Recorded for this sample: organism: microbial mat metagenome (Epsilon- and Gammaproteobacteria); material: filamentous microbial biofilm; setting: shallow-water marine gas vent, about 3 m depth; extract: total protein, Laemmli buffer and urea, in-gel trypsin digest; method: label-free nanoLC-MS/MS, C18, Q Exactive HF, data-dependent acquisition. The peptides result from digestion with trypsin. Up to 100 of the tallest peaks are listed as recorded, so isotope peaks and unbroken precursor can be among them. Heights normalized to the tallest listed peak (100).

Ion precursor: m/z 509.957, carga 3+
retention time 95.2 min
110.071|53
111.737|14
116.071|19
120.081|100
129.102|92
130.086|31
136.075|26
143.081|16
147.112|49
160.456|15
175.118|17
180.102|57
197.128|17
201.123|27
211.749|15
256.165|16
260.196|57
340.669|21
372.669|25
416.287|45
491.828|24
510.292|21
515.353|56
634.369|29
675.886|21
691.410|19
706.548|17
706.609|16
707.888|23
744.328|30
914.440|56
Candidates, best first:
1. LM[Oxidation]DRPDVAVVGVIK [0.99]
Theoretical neutral mass: 1526.8490 Da
Matched intensity: 53%
Cleavages seen: 8 of 13
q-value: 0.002
Annotated peaks: y1-H2O (129.102); y1-NH3 (130.086); y1 (147.112); b2-CH4SO (197.128); internal VVG (256.165); y2 (260.196); b6 2+ (372.669); y4 (416.287); y5 (515.353); y12 2+ (634.369); y13-CH4SO 2+ (675.886); y13 2+ (707.888); b6 (744.328); b8 (914.440)